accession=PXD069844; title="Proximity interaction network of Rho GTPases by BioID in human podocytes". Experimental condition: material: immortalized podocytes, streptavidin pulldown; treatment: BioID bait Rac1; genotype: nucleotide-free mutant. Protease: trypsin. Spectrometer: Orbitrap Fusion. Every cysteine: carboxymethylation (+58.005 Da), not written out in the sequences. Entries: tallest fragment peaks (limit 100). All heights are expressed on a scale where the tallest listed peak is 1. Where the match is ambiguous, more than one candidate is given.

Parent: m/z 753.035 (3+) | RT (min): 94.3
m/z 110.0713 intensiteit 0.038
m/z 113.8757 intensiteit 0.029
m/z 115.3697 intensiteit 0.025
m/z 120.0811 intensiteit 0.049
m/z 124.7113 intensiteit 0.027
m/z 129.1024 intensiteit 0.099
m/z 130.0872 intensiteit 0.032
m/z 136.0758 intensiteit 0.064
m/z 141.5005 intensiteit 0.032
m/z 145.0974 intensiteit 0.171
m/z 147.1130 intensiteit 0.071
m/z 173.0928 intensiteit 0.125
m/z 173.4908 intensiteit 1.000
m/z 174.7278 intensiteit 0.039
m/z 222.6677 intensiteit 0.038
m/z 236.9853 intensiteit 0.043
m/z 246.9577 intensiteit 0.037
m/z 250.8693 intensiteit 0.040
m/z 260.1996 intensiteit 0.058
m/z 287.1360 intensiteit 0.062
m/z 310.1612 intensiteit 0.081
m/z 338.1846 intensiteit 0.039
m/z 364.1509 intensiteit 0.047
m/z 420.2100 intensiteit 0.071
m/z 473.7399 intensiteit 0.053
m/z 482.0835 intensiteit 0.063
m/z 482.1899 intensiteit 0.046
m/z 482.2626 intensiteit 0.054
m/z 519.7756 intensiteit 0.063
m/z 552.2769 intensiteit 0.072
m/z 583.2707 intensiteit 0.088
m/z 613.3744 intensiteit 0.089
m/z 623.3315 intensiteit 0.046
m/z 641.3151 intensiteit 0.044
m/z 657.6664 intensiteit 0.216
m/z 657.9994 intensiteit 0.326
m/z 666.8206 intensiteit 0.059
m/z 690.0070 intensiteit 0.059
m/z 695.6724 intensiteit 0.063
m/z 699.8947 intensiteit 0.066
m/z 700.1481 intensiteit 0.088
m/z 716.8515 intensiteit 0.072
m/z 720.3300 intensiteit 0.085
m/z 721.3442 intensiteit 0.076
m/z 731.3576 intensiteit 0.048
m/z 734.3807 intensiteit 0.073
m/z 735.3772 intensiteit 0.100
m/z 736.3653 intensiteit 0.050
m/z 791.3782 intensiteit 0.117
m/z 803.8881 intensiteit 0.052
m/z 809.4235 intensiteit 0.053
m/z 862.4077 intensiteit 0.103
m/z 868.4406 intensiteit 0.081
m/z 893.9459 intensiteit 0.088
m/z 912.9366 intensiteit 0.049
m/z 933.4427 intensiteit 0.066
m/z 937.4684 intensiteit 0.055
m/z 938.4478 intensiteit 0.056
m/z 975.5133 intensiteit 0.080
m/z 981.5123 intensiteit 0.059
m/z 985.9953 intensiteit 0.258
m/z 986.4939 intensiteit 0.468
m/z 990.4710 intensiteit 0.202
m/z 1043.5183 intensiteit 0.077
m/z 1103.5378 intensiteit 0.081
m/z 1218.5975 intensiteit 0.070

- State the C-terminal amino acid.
  That is lysine (K).

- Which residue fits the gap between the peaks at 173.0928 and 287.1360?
  The observed gap, 114.0432, agrees with the residue mass of asparagine (N), 114.0429.

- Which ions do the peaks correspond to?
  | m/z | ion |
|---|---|
| 110.0713 | Imm-H |
| 129.1024 | y1-H2O |
| 130.0872 | y1-NH3 |
| 136.0758 | Imm-Y |
| 145.0974 | a2 |
| 147.1130 | y1 |
| 173.0928 | b2 |
| 287.1360 | b3 |
| 420.2100 | y4 |
| 552.2769 | y11^2 |
| 583.2707 | y5 |
| 695.6724 | y18^3 |
| 716.8515 | y14^2 |
| 720.3300 | y6 |
| 791.3782 | y7 |
| 862.4077 | y8 |
| 893.9459 | y15^2 |
| 933.4427 | y9 |
| 937.4684 | y16^2 |
| 985.9953 | y17^2 |
| 986.4939 | y17^2 13C |
| 990.4710 | y10 |
| 1103.5378 | y11 |
| 1218.5975 | y12 |

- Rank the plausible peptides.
  TANPSK(+226.08)TIDLGAAAHYTGDK
How sure: 90%